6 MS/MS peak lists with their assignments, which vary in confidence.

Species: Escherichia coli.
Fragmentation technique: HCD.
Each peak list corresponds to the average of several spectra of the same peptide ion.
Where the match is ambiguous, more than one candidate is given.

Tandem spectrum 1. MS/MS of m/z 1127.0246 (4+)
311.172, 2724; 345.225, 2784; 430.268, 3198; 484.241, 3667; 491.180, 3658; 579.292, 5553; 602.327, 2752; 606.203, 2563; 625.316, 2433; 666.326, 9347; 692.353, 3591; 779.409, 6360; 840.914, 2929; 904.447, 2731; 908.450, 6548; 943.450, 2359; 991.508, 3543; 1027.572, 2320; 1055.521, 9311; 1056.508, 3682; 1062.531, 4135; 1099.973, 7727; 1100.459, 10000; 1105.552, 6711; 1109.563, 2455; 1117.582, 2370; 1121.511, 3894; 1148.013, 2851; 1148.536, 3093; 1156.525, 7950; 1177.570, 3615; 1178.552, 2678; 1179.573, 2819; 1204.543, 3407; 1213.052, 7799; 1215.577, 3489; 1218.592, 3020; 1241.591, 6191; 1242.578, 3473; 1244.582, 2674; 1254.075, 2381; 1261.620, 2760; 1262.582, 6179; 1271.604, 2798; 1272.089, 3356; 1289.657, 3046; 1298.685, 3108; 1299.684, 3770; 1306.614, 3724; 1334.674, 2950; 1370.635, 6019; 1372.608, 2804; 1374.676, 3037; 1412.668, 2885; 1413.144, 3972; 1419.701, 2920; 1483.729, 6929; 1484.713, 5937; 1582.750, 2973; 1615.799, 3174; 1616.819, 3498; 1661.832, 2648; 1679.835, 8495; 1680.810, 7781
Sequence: APDYDDWSTPSELGHAGLN(deam)GDILVWN(deam)PVLEDAFELSSM(ox)GIR (prob. 0.90)
PTMs: deamidation on N19, deamidation on N26 and oxidation on M38; Monoisotopic mass: 4504.0693 Da; Share of listed intensity explained: 46%; Bonds covered: 11 of 40; Protein's organism: Escherichia coli
Labelled peaks:
311.172, 2724 (n/a); 345.225, 2784 (y(3)); 430.268, 3198 (n/a); 484.241, 3667 (int(PSELG)); 491.180, 3658 (int(PDYD)); 579.292, 5553 (y(5)); 602.327, 2752 (y(6)-CH4SO); 606.203, 2563 (int(PDYDD)); 625.316, 2433 (int(PVLEDA)); 666.326, 9347 (y(6)); 692.353, 3591 (n/a); 779.409, 6360 (y(7)); 840.914, 2929 (n/a); 904.447, 2731 (n/a); 908.450, 6548 (y(8)); 943.450, 2359 (n/a); 991.508, 3543 (n/a); 1027.572, 2320 (n/a); 1055.521, 9311 (y(9)); 1056.508, 3682 (y(9) 13C); 1062.531, 4135 (n/a); 1099.973, 7727 (n/a); 1100.459, 10000 (b(21)^2); 1105.552, 6711 (n/a); 1109.563, 2455 (n/a); 1117.582, 2370 (n/a); 1121.511, 3894 (n/a); 1148.013, 2851 (b(22)-H2O^2); 1148.536, 3093 (n/a); 1156.525, 7950 (n/a); 1177.570, 3615 (n/a); 1178.552, 2678 (n/a); 1179.573, 2819 (n/a); 1204.543, 3407 (b(23)-H2O^2); 1213.052, 7799 (n/a); 1215.577, 3489 (n/a); 1218.592, 3020 (n/a); 1241.591, 6191 (y(11)); 1242.578, 3473 (y(11) 13C); 1244.582, 2674 (n/a); 1254.075, 2381 (b(24)-H2O^2); 1261.620, 2760 (n/a); 1262.582, 6179 (n/a); 1271.604, 2798 (n/a); 1272.089, 3356 (n/a); 1289.657, 3046 (n/a); 1298.685, 3108 (n/a); 1299.684, 3770 (n/a); 1306.614, 3724 (y(12)-CH4SO); 1334.674, 2950 (n/a); 1370.635, 6019 (y(12)); 1372.608, 2804 (n/a); 1374.676, 3037 (n/a); 1412.668, 2885 (n/a); 1413.144, 3972 (n/a); 1419.701, 2920 (y(13)-CH4SO); 1483.729, 6929 (y(13)); 1484.713, 5937 (y(13) 13C); 1582.750, 2973 (n/a); 1615.799, 3174 (n/a); 1616.819, 3498 (n/a); 1661.832, 2648 (y(15)-H2O); 1679.835, 8495 (y(15)); 1680.810, 7781 (n/a)

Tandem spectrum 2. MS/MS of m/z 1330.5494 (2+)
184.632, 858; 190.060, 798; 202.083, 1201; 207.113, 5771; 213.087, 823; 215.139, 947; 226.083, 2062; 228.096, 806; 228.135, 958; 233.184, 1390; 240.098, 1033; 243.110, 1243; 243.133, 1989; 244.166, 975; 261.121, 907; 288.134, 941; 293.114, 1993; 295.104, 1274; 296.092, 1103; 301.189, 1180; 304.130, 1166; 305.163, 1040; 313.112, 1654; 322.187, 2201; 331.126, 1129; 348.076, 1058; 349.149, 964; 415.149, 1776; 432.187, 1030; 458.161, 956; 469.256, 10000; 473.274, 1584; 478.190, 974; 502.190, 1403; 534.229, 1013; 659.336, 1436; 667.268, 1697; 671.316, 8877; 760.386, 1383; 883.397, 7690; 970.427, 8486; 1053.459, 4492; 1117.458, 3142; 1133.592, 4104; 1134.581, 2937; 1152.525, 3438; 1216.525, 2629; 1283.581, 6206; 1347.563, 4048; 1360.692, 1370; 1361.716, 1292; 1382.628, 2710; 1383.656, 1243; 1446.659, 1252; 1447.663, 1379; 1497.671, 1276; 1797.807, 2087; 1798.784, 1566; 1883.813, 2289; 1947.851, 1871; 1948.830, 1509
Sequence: AYENSFSGN(deam)QDVMVM(ox)SPDSDFFR (prob. 0.90); alternatively AYEN(deam)SFSGNQDVMVM(ox)SPDSDFFR (prob. 0.10)
Positional isomers that this scan does not fully resolve.
PTMs: deamidation on N9 and oxidation on M15; Monoisotopic mass: 2659.0843 Da; Share of listed intensity explained: 63%; Bonds covered: 11 of 22; Protein's organism: Escherichia coli
Labelled peaks for the first candidate:
184.632, 858 (n/a); 190.060, 798 (n/a); 202.083, 1201 (int(NS)); 207.113, 5771 (a(2)); 213.087, 823 (int(PD)); 215.139, 947 (n/a); 226.083, 2062 (n/a); 228.096, 806 (n/a); 228.135, 958 (n/a); 233.184, 1390 (n/a); 240.098, 1033 (n/a); 243.110, 1243 (n/a); 243.133, 1989 (n/a); 244.166, 975 (n/a); 261.121, 907 (n/a); 288.134, 941 (n/a); 293.114, 1993 (int(YE)); 295.104, 1274 (n/a); 296.092, 1103 (n/a); 301.189, 1180 (n/a); 304.130, 1166 (n/a); 305.163, 1040 (y(2)-NH3); 313.112, 1654 (int(ENS-H2O)); 322.187, 2201 (y(2)); 331.126, 1129 (int(ENS)); 348.076, 1058 (n/a); 349.149, 964 (int(NSF)); 415.149, 1776 (int(PDSD)); 432.187, 1030 (n/a); 458.161, 956 (n/a); 469.256, 10000 (y(3)); 473.274, 1584 (n/a); 478.190, 974 (b(4)); 502.190, 1403 (n/a); 534.229, 1013 (n/a); 659.336, 1436 (n/a); 667.268, 1697 (n/a); 671.316, 8877 (y(5)); 760.386, 1383 (n/a); 883.397, 7690 (y(7)); 970.427, 8486 (y(8)); 1053.459, 4492 (y(9)-CH4SO); 1117.458, 3142 (y(9)); 1133.592, 4104 (n/a); 1134.581, 2937 (n/a); 1152.525, 3438 (y(10)-CH4SO); 1216.525, 2629 (y(10)); 1283.581, 6206 (y(11)-CH4SO); 1347.563, 4048 (y(11)); 1360.692, 1370 (n/a); 1361.716, 1292 (n/a); 1382.628, 2710 (y(12)-CH4SO); 1383.656, 1243 (n/a); 1446.659, 1252 (y(12)); 1447.663, 1379 (y(12) 13C); 1497.671, 1276 (y(13)-CH4SO); 1797.807, 2087 (n/a); 1798.784, 1566 (n/a); 1883.813, 2289 (n/a); 1947.851, 1871 (n/a); 1948.830, 1509 (y(17))

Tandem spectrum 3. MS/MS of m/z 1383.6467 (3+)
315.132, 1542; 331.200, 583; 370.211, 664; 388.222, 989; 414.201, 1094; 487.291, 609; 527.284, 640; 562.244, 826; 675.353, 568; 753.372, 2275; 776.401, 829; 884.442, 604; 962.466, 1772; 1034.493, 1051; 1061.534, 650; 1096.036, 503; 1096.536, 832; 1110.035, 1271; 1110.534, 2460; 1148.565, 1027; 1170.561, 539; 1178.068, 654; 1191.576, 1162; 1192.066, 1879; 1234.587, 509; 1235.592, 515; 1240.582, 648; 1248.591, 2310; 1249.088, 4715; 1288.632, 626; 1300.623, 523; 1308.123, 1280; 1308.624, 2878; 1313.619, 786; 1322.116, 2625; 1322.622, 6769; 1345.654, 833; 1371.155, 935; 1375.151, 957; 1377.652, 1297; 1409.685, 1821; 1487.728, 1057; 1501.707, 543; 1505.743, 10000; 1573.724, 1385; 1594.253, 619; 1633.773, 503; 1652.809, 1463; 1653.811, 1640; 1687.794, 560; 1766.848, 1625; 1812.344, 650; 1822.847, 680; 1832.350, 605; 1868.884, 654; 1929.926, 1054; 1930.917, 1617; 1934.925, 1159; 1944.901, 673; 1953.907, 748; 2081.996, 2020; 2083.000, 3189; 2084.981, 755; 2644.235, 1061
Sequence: DAQVLDELMGERTDTFLFHYN(deam)FPPYSVGETGMVGSPK (prob. 0.99)
PTMs: deamidation on N21; Monoisotopic mass: 4147.9183 Da; Share of listed intensity explained: 71%; Bonds covered: 20 of 36; Protein's organism: Escherichia coli
Labelled peaks:
315.132, 1542 (b(3)); 331.200, 583 (y(3)); 370.211, 664 (y(4)-H2O); 388.222, 989 (y(4)); 414.201, 1094 (b(4)); 487.291, 609 (y(5)); 527.284, 640 (b(5)); 562.244, 826 (n/a); 675.353, 568 (y(7)); 753.372, 2275 (y(15)^2); 776.401, 829 (y(8)); 884.442, 604 (b(8)); 962.466, 1772 (y(10)); 1034.493, 1051 (y(19)^2); 1061.534, 650 (y(11)); 1096.036, 503 (n/a); 1096.536, 832 (n/a); 1110.035, 1271 (b(19)^2); 1110.534, 2460 (b(19)^2 13C); 1148.565, 1027 (y(12)); 1170.561, 539 (n/a); 1178.068, 654 (n/a); 1191.576, 1162 (b(20)^2); 1192.066, 1879 (b(20)^2 13C); 1234.587, 509 (n/a); 1235.592, 515 (n/a); 1240.582, 648 (n/a); 1248.591, 2310 (n/a); 1249.088, 4715 (b(21)^2); 1288.632, 626 (y(23)^2); 1300.623, 523 (n/a); 1308.123, 1280 (n/a); 1308.624, 2878 (n/a); 1313.619, 786 (b(22)-H2O^2); 1322.116, 2625 (n/a); 1322.622, 6769 (b(22)^2); 1345.654, 833 (n/a); 1371.155, 935 (b(23)^2); 1375.151, 957 (n/a); 1377.652, 1297 (precursor-H2O^3); 1409.685, 1821 (n/a); 1487.728, 1057 (y(15)-H2O); 1501.707, 543 (n/a); 1505.743, 10000 (y(15)); 1573.724, 1385 (b(14)); 1594.253, 619 (b(27)^2); 1633.773, 503 (n/a); 1652.809, 1463 (y(16)); 1653.811, 1640 (y(16) 13C); 1687.794, 560 (n/a); 1766.848, 1625 (n/a); 1812.344, 650 (n/a); 1822.847, 680 (b(32)-H2O^2); 1832.350, 605 (n/a); 1868.884, 654 (n/a); 1929.926, 1054 (n/a); 1930.917, 1617 (y(18)); 1934.925, 1159 (b(17)); 1944.901, 673 (b(35)-NH3^2); 1953.907, 748 (n/a); 2081.996, 2020 (b(18)); 2083.000, 3189 (b(18) 13C); 2084.981, 755 (n/a); 2644.235, 1061 (b(22))

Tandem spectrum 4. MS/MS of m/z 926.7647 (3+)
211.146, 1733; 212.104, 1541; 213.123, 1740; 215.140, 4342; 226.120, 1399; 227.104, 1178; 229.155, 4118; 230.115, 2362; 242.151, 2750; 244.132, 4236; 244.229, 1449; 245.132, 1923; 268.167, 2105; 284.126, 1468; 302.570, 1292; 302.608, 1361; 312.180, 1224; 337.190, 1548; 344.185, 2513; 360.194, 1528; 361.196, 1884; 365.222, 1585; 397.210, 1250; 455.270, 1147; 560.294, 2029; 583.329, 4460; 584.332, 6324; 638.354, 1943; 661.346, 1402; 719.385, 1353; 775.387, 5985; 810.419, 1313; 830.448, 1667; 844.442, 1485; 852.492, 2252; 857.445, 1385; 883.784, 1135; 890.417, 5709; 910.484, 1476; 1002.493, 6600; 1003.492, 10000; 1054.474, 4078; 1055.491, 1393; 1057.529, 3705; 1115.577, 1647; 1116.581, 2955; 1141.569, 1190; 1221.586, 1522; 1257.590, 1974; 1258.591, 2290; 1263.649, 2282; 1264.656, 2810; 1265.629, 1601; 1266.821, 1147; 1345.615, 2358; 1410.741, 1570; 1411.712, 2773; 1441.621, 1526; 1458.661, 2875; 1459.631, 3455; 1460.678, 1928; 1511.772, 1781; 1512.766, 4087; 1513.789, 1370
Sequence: APVSVQN(deam)FVN(deam)YVNSGFYN(deam)NTTFHR (prob. 0.60); alternatively APVSVQN(deam)FVNYVN(deam)SGFYN(deam)NTTFHR (prob. 0.15); alternatively APVSVQNFVN(deam)YVN(deam)SGFYN(deam)NTTFHR (prob. 0.10); alternatively another sequence or form (prob. 0.15)
Positional isomers that this scan does not fully resolve.
Labelled peaks for the first candidate:
211.146, 1733 (n/a); 212.104, 1541 (n/a); 213.123, 1740 (n/a); 215.140, 4342 (n/a); 226.120, 1399 (n/a); 227.104, 1178 (n/a); 229.155, 4118 (n/a); 230.115, 2362 (n/a); 242.151, 2750 (n/a); 244.132, 4236 (n/a); 244.229, 1449 (n/a); 245.132, 1923 (n/a); 268.167, 2105 (b(3)); 284.126, 1468 (n/a); 302.570, 1292 (n/a); 302.608, 1361 (n/a); 312.180, 1224 (y(2)); 337.190, 1548 (b(4)-H2O); 344.185, 2513 (n/a); 360.194, 1528 (n/a); 361.196, 1884 (n/a); 365.222, 1585 (n/a); 397.210, 1250 (n/a); 455.270, 1147 (n/a); 560.294, 2029 (y(4)); 583.329, 4460 (n/a); 584.332, 6324 (n/a); 638.354, 1943 (n/a); 661.346, 1402 (y(5)); 719.385, 1353 (n/a); 775.387, 5985 (y(6)); 810.419, 1313 (n/a); 830.448, 1667 (n/a); 844.442, 1485 (n/a); 852.492, 2252 (n/a); 857.445, 1385 (n/a); 883.784, 1135 (n/a); 890.417, 5709 (y(7)); 910.484, 1476 (n/a); 1002.493, 6600 (n/a); 1003.492, 10000 (n/a); 1054.474, 4078 (n/a); 1055.491, 1393 (n/a); 1057.529, 3705 (n/a); 1115.577, 1647 (n/a); 1116.581, 2955 (n/a); 1141.569, 1190 (n/a); 1221.586, 1522 (b(11)); 1257.590, 1974 (y(10)); 1258.591, 2290 (y(10) 13C); 1263.649, 2282 (n/a); 1264.656, 2810 (n/a); 1265.629, 1601 (n/a); 1266.821, 1147 (n/a); 1345.615, 2358 (y(23)-NH3^2); 1410.741, 1570 (n/a); 1411.712, 2773 (n/a); 1441.621, 1526 (y(12)-NH3); 1458.661, 2875 (y(12)); 1459.631, 3455 (n/a); 1460.678, 1928 (n/a); 1511.772, 1781 (n/a); 1512.766, 4087 (n/a); 1513.789, 1370 (n/a)

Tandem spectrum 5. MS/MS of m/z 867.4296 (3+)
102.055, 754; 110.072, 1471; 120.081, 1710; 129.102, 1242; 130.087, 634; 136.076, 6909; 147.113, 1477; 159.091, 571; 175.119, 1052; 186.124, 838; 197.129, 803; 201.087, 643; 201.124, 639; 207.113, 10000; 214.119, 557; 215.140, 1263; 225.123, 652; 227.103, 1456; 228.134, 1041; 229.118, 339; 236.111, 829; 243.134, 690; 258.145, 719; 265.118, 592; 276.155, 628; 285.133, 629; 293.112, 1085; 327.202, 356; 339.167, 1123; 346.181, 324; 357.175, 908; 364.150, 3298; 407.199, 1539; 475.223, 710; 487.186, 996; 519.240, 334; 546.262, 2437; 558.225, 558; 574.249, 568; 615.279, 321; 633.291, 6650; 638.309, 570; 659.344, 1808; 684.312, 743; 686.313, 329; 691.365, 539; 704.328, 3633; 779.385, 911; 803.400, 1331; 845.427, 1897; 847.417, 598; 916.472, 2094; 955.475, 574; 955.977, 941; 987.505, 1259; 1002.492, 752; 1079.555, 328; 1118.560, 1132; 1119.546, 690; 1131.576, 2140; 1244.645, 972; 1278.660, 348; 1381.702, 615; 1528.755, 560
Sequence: AYELN(deam)VFSFFHLSQLVAPEMEK (prob. 0.99)
PTMs: deamidation on N5; Monoisotopic mass: 2599.2669 Da; Share of listed intensity explained: 72%; Bonds covered: 13 of 21; Protein's organism: Escherichia coli
Labelled peaks:
102.055, 754 (imm(E)); 110.072, 1471 (imm(H)); 120.081, 1710 (imm(F)); 129.102, 1242 (y(1)-H2O); 130.087, 634 (y(1)-NH3); 136.076, 6909 (imm(Y)); 147.113, 1477 (y(1)); 159.091, 571 (n/a); 175.119, 1052 (n/a); 186.124, 838 (n/a); 197.129, 803 (n/a); 201.087, 643 (n/a); 201.124, 639 (int(LS)); 207.113, 10000 (a(2)); 214.119, 557 (n/a); 215.140, 1263 (int(EL-CO)); 225.123, 652 (int(EL-H2O)); 227.103, 1456 (int(PE)); 228.134, 1041 (n/a); 229.118, 339 (int(LN(deam))); 236.111, 829 (n/a); 243.134, 690 (int(EL)); 258.145, 719 (y(2)-H2O); 265.118, 592 (int(YE-CO)); 276.155, 628 (y(2)); 285.133, 629 (int(FH)); 293.112, 1085 (int(YE)); 327.202, 356 (n/a); 339.167, 1123 (n/a); 346.181, 324 (n/a); 357.175, 908 (n/a); 364.150, 3298 (b(3)); 407.199, 1539 (y(3)); 475.223, 710 (n/a); 487.186, 996 (int(PEME)); 519.240, 334 (int(SFFH)); 546.262, 2437 (n/a); 558.225, 558 (n/a); 574.249, 568 (b(5)-H2O); 615.279, 321 (y(5)-H2O); 633.291, 6650 (y(5)); 638.309, 570 (n/a); 659.344, 1808 (n/a); 684.312, 743 (n/a); 686.313, 329 (y(6)-H2O); 691.365, 539 (y(12)^2); 704.328, 3633 (y(6)); 779.385, 911 (n/a); 803.400, 1331 (y(7)); 845.427, 1897 (n/a); 847.417, 598 (n/a); 916.472, 2094 (y(8)); 955.475, 574 (y(16)^2); 955.977, 941 (y(16)^2 13C); 987.505, 1259 (n/a); 1002.492, 752 (n/a); 1079.555, 328 (n/a); 1118.560, 1132 (n/a); 1119.546, 690 (n/a); 1131.576, 2140 (y(10)); 1244.645, 972 (y(11)); 1278.660, 348 (n/a); 1381.702, 615 (y(12)); 1528.755, 560 (y(13))

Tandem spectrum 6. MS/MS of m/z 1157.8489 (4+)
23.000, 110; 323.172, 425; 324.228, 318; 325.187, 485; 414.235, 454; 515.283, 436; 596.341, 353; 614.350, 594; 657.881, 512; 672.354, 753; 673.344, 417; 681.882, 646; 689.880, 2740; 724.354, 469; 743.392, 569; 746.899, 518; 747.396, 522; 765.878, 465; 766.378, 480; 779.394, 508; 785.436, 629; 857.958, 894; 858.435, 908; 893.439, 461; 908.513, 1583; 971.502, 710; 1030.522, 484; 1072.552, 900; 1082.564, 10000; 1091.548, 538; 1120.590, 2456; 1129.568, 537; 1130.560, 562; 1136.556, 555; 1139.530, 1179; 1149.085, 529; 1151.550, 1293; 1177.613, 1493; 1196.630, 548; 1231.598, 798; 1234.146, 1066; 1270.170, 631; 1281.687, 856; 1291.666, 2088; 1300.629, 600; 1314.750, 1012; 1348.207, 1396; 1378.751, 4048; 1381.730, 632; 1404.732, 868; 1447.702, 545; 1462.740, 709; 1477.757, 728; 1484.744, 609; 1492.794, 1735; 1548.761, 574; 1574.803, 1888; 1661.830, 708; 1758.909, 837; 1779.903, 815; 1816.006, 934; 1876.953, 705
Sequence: DGKLTVEDLTGGNFTITNGGVFGSLMSTPIINPPQSAILGM(ox)HAIK (prob. 0.98)
PTMs: oxidation on M41; Monoisotopic mass: 4627.3666 Da; Share of listed intensity explained: 48%; Bonds covered: 22 of 44; Protein's organism: Escherichia coli
Labelled peaks:
23.000, 110 (n/a); 323.172, 425 (int(PPQ)); 324.228, 318 (int(PII)); 325.187, 485 (int(INP)); 414.235, 454 (b(4)); 515.283, 436 (b(5)); 596.341, 353 (b(6)-H2O); 614.350, 594 (b(6)); 657.881, 512 (y(13)-CH4SO^2); 672.354, 753 (y(6)); 673.344, 417 (n/a); 681.882, 646 (n/a); 689.880, 2740 (y(13)^2); 724.354, 469 (b(14)^2); 743.392, 569 (b(7)); 746.899, 518 (y(14)^2); 747.396, 522 (y(14)^2 13C); 765.878, 465 (b(15)-H2O^2); 766.378, 480 (b(15)-NH3^2); 779.394, 508 (n/a); 785.436, 629 (y(7)); 857.958, 894 (n/a); 858.435, 908 (b(8)); 893.439, 461 (n/a); 908.513, 1583 (y(17)^2); 971.502, 710 (b(9)); 1030.522, 484 (n/a); 1072.552, 900 (b(10)); 1082.564, 10000 (n/a); 1091.548, 538 (n/a); 1120.590, 2456 (n/a); 1129.568, 537 (b(11)); 1130.560, 562 (b(11) 13C); 1136.556, 555 (n/a); 1139.530, 1179 (n/a); 1149.085, 529 (n/a); 1151.550, 1293 (n/a); 1177.613, 1493 (n/a); 1196.630, 548 (y(23)^2); 1231.598, 798 (n/a); 1234.146, 1066 (n/a); 1270.170, 631 (y(24)^2); 1281.687, 856 (y(12)); 1291.666, 2088 (n/a); 1300.629, 600 (b(13)); 1314.750, 1012 (y(13)-CH4SO); 1348.207, 1396 (y(26)^2); 1378.751, 4048 (y(13)); 1381.730, 632 (n/a); 1404.732, 868 (n/a); 1447.702, 545 (b(14)); 1462.740, 709 (n/a); 1477.757, 728 (n/a); 1484.744, 609 (n/a); 1492.794, 1735 (y(14)); 1548.761, 574 (b(15)); 1574.803, 1888 (n/a); 1661.830, 708 (b(16)); 1758.909, 837 (n/a); 1779.903, 815 (n/a); 1816.006, 934 (y(17)); 1876.953, 705 (b(18))